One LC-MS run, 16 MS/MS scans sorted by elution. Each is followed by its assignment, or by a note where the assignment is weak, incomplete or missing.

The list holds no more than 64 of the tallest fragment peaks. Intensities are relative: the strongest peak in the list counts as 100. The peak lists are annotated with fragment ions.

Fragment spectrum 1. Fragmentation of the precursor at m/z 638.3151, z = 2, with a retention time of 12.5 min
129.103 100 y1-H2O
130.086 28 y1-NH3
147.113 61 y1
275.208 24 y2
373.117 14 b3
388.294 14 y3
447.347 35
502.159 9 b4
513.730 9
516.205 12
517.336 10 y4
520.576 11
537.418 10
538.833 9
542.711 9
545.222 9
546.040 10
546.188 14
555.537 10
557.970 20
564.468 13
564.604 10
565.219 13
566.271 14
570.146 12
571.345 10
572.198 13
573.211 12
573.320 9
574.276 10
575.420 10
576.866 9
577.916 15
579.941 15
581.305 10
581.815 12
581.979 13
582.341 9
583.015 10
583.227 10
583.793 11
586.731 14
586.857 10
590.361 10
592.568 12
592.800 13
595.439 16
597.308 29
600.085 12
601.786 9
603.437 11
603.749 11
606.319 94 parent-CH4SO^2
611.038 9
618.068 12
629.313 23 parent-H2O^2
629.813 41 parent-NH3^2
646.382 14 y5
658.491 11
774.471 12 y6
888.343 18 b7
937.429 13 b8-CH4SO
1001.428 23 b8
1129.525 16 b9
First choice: M(ox)NE(-h2o)EKEELKK (75%) / M(ox)NEE(-h2o)KEELKK (10%)
Positional isomers that this scan does not fully resolve.
Protein: TNFAIP3-interacting protein 1 (TNIP1, Q15025)
Precursor neutral mass: 1274.616 Da

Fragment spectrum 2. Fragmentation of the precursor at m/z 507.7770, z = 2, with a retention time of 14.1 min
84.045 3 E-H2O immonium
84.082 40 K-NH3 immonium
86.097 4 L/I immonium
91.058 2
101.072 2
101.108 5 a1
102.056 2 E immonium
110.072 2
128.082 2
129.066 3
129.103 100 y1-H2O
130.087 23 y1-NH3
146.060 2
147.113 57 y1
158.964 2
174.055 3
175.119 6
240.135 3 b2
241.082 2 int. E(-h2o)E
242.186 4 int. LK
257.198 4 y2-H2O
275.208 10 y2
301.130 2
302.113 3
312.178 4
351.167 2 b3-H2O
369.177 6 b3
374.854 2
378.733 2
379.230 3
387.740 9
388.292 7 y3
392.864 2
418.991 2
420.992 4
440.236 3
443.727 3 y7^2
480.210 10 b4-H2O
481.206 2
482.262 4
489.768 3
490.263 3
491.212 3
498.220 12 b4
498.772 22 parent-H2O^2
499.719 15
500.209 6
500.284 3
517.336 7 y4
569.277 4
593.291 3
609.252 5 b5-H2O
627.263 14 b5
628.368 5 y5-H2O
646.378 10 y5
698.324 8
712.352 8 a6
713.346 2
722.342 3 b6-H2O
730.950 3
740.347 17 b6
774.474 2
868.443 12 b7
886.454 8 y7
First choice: KE(-h2o)EEELKK (55%) / KEE(-h2o)EELKK (30%)
Positional isomers that this scan does not fully resolve.
Protein: Early endosome antigen 1 (EEA1, Q15075)
Precursor neutral mass: 1013.539 Da

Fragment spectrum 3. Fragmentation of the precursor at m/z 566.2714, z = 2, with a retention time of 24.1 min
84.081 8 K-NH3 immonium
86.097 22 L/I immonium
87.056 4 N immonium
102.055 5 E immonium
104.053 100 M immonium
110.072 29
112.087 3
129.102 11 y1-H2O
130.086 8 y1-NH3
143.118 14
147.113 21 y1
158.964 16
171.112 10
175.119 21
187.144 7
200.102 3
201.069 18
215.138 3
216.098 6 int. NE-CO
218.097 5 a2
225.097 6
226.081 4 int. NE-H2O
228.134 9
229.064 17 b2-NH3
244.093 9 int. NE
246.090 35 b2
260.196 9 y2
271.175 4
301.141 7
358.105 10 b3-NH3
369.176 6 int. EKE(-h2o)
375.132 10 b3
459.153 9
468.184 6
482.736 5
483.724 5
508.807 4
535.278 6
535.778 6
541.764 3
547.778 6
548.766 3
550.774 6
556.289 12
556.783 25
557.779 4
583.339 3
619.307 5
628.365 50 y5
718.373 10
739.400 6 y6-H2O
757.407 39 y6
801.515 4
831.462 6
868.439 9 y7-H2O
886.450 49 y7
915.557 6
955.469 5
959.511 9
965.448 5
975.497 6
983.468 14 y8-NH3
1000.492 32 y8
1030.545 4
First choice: MNEEKE(-h2o)ELK (35%) / MNEEKEE(-h2o)LK (30%)
Positional isomers that this scan does not fully resolve.
Precursor neutral mass: 1130.528 Da

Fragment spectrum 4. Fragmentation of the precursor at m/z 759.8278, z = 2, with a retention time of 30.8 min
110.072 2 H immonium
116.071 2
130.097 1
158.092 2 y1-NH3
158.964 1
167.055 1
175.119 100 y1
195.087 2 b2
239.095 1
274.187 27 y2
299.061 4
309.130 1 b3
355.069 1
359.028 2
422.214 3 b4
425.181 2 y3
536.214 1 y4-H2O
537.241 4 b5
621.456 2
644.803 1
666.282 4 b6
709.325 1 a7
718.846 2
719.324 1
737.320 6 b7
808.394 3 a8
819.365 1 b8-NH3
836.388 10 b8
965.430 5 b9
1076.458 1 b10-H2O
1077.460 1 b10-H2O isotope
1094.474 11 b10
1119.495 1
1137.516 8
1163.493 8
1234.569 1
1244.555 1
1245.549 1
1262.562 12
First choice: HGNLDEAVEEC[+47.9847]VR (40%)
Precursor neutral mass: 1517.641 Da

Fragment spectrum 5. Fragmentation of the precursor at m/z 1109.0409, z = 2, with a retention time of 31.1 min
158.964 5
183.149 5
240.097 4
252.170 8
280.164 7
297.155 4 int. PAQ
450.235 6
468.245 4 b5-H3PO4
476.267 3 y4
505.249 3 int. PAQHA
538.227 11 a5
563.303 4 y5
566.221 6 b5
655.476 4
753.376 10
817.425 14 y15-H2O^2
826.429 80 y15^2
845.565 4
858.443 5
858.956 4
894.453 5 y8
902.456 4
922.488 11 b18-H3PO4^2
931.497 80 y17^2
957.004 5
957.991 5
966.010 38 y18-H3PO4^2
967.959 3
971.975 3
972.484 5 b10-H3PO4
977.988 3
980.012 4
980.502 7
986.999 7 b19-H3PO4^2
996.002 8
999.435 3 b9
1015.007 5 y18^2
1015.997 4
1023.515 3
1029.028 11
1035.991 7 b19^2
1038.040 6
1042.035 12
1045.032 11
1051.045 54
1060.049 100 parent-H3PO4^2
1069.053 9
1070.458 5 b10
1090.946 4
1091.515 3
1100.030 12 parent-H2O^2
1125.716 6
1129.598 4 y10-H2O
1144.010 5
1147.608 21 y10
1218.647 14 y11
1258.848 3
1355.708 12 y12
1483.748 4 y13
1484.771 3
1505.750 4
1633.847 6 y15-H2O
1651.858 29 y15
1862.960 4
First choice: TSS(ph)PIPAQHAPRPYASSLEK (98%)
Bond coverage: 11 of 19
Protein: E3 ubiquitin-protein ligase RNF31 (RNF31, Q96EP0)
Precursor neutral mass: 2216.067 Da

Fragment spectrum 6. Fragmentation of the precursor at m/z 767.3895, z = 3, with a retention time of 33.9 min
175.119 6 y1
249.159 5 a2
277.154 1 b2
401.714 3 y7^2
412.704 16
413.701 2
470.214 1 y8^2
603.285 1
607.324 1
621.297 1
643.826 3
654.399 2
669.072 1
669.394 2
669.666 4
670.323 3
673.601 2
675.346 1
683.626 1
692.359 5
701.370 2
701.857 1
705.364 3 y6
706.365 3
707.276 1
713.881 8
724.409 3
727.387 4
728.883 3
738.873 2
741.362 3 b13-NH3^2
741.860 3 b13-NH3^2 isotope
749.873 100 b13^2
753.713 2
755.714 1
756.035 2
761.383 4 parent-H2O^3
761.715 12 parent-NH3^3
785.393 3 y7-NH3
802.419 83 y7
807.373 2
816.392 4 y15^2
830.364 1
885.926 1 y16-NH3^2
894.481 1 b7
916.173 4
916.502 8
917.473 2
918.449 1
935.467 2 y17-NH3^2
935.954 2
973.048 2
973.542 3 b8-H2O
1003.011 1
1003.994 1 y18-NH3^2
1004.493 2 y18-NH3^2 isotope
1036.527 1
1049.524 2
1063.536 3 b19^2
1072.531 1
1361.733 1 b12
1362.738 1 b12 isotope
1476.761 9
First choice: YLHVRPQPLAGEDPPAYQAR + a sodium ion in place of a proton (+21.982 Da) (site open) (40%)
Precursor neutral mass: 2299.147 Da

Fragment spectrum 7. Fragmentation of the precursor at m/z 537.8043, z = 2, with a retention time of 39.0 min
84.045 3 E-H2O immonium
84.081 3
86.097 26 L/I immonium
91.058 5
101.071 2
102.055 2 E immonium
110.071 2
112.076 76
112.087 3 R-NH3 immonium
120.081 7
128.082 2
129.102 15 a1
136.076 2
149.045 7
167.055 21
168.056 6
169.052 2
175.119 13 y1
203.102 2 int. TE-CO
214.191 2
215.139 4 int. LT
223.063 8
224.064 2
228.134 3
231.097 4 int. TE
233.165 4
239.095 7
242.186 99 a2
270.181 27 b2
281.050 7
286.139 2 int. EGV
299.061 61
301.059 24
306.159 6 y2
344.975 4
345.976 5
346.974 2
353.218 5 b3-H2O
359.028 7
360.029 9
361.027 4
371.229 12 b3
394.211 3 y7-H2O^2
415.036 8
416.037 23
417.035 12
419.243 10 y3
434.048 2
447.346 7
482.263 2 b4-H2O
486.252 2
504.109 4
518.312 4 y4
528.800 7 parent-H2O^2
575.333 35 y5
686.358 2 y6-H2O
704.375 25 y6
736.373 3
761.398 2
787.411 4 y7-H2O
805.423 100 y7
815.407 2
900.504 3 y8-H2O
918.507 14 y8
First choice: K(fo)LTEGVLMR (90%)
Bond coverage: 8 of 8
Protein: E3 ubiquitin-protein ligase RNF31 (RNF31, Q96EP0)
Precursor neutral mass: 1073.594 Da

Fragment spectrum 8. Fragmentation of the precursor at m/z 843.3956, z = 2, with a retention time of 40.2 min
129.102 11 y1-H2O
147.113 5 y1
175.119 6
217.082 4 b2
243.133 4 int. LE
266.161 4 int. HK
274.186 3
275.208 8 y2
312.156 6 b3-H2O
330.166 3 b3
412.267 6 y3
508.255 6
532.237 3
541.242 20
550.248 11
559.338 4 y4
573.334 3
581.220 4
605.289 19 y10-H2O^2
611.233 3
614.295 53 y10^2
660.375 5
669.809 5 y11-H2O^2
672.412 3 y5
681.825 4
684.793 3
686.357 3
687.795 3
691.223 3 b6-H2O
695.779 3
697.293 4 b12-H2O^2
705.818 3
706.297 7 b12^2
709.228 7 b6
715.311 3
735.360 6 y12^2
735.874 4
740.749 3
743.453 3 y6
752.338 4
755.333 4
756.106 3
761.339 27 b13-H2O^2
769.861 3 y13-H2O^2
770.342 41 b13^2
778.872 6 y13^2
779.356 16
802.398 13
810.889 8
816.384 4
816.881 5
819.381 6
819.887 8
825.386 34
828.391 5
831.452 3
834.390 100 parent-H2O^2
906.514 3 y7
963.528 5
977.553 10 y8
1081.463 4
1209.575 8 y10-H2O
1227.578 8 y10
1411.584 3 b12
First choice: ESLEPDAYALFHKK plus a calcium ion in place of two protons (+37.947 Da), site not determined (90%)
Protein: E3 ubiquitin-protein ligase RNF31 (RNF31, Q96EP0)
Precursor neutral mass: 1684.777 Da

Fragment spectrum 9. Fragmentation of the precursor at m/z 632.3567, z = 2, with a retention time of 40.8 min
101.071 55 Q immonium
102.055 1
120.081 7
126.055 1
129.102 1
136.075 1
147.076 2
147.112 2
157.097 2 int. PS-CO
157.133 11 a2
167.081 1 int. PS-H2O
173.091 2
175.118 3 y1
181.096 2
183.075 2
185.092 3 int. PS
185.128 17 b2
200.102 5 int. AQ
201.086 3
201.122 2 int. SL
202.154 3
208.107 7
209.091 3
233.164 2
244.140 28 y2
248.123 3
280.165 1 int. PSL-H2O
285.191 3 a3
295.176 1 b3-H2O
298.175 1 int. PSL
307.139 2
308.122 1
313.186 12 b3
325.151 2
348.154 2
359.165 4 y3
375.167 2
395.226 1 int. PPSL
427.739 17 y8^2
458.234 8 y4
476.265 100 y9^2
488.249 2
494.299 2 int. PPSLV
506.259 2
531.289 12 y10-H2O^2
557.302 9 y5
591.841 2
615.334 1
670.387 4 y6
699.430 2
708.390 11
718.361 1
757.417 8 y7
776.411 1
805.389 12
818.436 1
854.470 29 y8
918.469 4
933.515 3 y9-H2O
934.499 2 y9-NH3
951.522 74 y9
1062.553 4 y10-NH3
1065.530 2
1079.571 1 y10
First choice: LAQPPSLVVDS(-h2o)R (90%)
Bond coverage: 10 of 11
Protein: E3 ubiquitin-protein ligase RNF31 (RNF31, Q96EP0)
Precursor neutral mass: 1262.699 Da

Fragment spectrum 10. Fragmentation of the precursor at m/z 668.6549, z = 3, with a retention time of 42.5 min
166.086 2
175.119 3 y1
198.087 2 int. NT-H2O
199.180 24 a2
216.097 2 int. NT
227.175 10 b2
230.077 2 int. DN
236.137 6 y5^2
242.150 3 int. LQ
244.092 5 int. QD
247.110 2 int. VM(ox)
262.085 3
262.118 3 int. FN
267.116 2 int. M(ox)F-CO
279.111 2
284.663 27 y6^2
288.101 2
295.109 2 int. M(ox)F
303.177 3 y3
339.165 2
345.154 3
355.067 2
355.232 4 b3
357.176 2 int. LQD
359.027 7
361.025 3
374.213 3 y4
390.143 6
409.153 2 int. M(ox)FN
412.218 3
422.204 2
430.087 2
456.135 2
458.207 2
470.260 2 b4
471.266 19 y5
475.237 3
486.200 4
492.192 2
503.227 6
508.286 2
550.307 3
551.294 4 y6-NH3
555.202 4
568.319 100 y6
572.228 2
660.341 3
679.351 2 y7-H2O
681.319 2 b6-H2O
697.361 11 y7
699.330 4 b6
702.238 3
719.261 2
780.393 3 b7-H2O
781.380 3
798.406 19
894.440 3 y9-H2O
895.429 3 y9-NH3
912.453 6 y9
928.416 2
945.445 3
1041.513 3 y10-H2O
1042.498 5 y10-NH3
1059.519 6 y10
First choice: LLQDNN(deam)VM(ox)FNTEPPAGAR (65%) / LLQDN(deam)NVM(ox)FNTEPPAGAR (30%)
Positional isomers that this scan does not fully resolve.
Protein: E3 ubiquitin-protein ligase RNF31 (RNF31, Q96EP0)
Precursor neutral mass: 2002.943 Da

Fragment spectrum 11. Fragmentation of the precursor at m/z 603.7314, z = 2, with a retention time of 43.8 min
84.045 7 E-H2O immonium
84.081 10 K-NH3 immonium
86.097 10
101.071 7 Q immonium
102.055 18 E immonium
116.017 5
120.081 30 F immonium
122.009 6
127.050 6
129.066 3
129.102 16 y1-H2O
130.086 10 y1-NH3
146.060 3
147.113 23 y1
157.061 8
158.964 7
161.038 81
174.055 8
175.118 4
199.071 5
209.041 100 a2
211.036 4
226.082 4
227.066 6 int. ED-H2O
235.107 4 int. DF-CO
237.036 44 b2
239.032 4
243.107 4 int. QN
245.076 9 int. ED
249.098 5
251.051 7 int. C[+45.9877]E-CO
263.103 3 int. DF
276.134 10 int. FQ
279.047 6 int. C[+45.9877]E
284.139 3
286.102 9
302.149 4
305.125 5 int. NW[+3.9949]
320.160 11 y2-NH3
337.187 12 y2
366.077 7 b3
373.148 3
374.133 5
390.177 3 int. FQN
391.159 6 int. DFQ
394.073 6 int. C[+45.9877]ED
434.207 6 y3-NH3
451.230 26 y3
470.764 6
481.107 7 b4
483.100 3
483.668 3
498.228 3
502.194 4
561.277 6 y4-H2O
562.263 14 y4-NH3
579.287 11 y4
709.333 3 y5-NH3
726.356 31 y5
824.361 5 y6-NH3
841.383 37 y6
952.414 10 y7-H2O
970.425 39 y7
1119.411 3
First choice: SC[+45.9877]EDFQNW[+3.9949]K (40%)
Precursor neutral mass: 1205.448 Da

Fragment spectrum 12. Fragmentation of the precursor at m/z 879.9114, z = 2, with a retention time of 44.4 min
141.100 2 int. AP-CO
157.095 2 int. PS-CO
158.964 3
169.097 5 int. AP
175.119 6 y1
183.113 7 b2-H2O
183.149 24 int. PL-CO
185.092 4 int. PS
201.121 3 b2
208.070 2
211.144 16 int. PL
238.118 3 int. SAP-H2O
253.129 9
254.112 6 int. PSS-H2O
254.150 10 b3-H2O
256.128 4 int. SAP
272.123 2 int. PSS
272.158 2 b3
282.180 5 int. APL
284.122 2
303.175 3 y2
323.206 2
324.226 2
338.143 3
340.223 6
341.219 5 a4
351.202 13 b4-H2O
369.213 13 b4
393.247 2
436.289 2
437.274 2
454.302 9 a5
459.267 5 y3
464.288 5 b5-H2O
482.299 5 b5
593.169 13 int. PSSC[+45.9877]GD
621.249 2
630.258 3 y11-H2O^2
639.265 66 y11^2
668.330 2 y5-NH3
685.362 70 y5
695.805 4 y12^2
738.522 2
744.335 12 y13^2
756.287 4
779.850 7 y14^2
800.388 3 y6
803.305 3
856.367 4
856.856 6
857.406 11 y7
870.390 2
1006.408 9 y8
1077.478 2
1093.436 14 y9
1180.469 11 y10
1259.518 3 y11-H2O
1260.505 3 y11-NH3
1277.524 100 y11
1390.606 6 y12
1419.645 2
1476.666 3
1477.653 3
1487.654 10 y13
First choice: LSAPLPSSC[+45.9877]GDPEK[+27.9949]QR (40%)
Precursor neutral mass: 1757.808 Da

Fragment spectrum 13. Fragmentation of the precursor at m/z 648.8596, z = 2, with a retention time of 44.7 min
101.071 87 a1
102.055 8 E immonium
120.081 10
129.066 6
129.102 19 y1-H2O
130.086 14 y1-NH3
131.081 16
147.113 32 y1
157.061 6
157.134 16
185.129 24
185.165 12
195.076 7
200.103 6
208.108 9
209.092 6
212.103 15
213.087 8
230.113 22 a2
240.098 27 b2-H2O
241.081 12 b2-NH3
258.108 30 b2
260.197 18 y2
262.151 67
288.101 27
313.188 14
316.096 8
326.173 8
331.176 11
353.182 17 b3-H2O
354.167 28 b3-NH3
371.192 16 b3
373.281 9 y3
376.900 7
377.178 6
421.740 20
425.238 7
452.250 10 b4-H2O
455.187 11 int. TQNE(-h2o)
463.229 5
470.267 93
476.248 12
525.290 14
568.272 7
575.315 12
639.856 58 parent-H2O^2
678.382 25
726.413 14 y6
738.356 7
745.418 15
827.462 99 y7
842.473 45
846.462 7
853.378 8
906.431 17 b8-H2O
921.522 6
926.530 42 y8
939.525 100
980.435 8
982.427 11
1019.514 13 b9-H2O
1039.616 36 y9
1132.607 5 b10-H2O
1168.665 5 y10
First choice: QELVTQNE(-h2o)LLK (85%)
Bond coverage: 8 of 10
Protein: TNFAIP3-interacting protein 1 (TNIP1, Q15025)
Precursor neutral mass: 1295.705 Da

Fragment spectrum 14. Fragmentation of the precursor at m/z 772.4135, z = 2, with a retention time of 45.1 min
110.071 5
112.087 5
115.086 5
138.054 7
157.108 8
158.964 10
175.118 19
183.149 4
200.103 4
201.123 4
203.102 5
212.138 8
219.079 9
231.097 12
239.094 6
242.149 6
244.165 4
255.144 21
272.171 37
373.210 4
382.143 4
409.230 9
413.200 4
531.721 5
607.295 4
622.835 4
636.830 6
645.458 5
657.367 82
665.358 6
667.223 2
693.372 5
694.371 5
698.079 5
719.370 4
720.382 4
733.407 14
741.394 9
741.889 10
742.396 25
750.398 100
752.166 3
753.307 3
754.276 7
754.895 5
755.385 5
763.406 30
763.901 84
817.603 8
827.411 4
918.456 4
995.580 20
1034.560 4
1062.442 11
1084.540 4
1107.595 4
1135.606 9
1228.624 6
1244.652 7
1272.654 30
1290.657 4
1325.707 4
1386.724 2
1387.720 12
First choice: no reliable match
Precursor neutral mass: 1542.812 Da

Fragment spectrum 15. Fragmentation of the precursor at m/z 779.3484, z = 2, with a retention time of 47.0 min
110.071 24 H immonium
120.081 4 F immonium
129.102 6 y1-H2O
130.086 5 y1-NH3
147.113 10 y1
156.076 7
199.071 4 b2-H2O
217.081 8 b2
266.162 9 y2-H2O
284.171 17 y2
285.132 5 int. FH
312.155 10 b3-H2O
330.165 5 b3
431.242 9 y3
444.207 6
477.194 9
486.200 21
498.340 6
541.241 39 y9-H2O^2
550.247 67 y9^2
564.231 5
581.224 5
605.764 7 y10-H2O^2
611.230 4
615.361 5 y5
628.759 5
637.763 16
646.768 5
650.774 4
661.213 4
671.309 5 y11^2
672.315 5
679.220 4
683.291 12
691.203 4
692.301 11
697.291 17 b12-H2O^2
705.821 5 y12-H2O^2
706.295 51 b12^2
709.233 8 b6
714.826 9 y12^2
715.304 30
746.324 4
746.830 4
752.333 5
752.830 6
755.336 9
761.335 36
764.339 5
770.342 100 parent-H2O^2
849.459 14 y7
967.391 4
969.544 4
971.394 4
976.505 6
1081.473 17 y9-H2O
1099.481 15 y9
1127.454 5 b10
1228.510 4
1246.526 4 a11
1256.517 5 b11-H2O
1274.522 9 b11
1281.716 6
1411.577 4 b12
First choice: ESLEPDAYALFHK with a calcium ion in place of two protons (+37.947 Da) (unlocalised) (90%)
Protein: E3 ubiquitin-protein ligase RNF31 (RNF31, Q96EP0)
Precursor neutral mass: 1556.682 Da

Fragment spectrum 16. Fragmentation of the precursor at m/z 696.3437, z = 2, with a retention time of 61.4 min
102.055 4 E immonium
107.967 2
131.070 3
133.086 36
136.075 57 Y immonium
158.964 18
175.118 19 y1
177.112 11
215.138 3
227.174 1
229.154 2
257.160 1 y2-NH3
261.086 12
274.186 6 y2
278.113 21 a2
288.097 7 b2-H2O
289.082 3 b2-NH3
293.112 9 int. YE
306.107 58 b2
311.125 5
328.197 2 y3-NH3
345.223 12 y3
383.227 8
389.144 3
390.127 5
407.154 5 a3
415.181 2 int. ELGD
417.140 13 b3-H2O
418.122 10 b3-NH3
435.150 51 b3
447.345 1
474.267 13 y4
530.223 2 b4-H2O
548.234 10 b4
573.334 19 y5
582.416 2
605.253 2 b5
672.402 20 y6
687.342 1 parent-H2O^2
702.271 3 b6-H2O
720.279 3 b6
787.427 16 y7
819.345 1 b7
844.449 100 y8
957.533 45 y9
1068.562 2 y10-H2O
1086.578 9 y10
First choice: (fo)-NYELGDVVEAVR (70%)
Precursor neutral mass: 1390.673 Da

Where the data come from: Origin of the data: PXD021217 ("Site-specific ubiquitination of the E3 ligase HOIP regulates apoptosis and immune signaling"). The sample material stems from Homo sapiens. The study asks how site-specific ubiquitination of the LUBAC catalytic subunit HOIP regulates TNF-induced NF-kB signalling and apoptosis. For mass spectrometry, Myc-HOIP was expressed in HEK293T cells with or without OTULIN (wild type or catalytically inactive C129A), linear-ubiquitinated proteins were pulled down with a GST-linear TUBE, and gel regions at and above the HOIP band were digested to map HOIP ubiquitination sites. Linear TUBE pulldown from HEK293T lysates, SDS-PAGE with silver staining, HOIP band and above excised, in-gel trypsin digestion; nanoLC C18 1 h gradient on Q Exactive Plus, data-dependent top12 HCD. Sample details: strain: HEK293T; material: cells; extract: GST-linear TUBE pulldown, in-gel tryptic digest. Proteolytic enzyme: trypsin. The technique used to fragment the peptides was HCD.